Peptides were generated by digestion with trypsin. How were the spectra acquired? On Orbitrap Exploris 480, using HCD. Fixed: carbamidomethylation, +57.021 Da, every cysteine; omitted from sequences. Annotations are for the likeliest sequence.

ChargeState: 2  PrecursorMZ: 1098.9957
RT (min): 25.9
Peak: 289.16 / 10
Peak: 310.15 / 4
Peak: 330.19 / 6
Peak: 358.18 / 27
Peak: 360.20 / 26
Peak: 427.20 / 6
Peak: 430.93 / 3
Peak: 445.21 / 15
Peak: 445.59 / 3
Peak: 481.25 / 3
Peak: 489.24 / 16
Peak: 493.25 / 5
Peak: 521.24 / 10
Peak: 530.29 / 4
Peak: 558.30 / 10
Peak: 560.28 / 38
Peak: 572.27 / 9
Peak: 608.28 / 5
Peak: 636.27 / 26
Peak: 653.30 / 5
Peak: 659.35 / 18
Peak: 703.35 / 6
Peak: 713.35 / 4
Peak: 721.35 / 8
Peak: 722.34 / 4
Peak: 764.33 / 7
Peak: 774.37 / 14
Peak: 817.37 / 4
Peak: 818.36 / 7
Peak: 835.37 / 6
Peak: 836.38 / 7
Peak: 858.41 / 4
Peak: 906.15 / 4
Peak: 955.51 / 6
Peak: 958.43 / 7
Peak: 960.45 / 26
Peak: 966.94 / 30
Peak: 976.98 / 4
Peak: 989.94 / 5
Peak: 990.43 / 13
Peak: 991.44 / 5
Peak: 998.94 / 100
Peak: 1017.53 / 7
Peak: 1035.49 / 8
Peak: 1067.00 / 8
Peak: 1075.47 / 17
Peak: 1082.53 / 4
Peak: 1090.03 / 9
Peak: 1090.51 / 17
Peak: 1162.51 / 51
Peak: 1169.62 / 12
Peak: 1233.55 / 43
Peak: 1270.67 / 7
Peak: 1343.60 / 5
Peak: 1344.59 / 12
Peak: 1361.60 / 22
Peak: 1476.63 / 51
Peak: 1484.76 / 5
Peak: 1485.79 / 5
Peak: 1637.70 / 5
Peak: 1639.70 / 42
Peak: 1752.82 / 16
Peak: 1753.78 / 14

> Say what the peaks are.
y2	289.16
y3	360.20
y4	489.24
y5	560.28
y6	659.35
y7	774.37
y8	960.45
y9	1075.47
y10	1162.51
y11	1233.55
y12	1361.60
y13	1476.63
y14	1639.70
y17²⁺	998.94
b4	445.21
b5	558.30
b6	721.35
b7	836.38
b9	1035.49
b14	1637.70
y11-H2O²⁺	608.28
y12-H2O	1343.60
y12-NH3	1344.59
y17-CH4SO²⁺	966.94
y17-H2O²⁺	989.94
y17-NH3²⁺	990.43
b4-H2O	427.20
b6-H2O	703.35
b7-H2O	818.36
parent-CH4SO²⁺	1067.00
int(PM(+15.99)L)	358.18
int(PM(+15.99)LY)	521.24
int(PM(+15.99)LYD)	636.27
int(PM(+15.99)LYDQ)	764.33

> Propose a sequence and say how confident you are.
LSPM(+15.99)LYDQASDWDVAEANR, highly likely

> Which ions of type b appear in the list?
b4, b5, b6, b7, b9 and b14.

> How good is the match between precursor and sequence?
With a calculated m/z of 1098.9970, the error comes to -1.1 ppm.

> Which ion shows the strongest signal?
m/z 998.94 corresponds to y17²⁺, i.e. the last 17 residues (PMLYDQASDWDVAEANR), charge 2+.

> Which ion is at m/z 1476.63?
The peak at m/z 1476.63 comes from y13, that is, the last 13 residues (DQASDWDVAEANR), charge 1+.